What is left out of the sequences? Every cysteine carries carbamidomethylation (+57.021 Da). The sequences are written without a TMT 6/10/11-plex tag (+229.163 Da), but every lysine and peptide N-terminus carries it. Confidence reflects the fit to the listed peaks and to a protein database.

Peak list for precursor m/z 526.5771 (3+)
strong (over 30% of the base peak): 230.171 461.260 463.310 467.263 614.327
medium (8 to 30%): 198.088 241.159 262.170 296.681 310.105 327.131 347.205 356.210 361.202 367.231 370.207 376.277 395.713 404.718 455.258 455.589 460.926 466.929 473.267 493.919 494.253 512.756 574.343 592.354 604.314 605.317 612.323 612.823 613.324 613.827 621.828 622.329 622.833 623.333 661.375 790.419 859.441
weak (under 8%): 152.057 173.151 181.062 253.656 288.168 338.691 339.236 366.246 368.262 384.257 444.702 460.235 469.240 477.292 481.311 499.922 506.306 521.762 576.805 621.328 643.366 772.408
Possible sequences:
  HRS[Phospho]ESES[Phospho]K | 80%
  HRS[Phospho]ES[Phospho]ESK | 15%
Taxon: Mus musculus
Measured neutral mass: 1576.709 Da
Labelled peaks (top candidate):
mz,ion
230.17,whole tag
253.66,b2-NH3++
262.17,b2++
296.68,b3-H3PO4++
339.24,a1
361.20,b4-H3PO4++
367.23,b1
376.28,y1
395.71,y5-H3PO4++
404.72,b5-H3PO4++
444.70,y5++
469.24,b6-H3PO4++
493.92,prec-H3PO4+++
494.25,prec-H3PO4+++ iso1
506.31,b2-NH3
574.34,y3-H3PO4
592.35,b3-H3PO4
661.38,y4-H3PO4
790.42,y5-H3PO4

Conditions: Organism of origin: Mus musculus.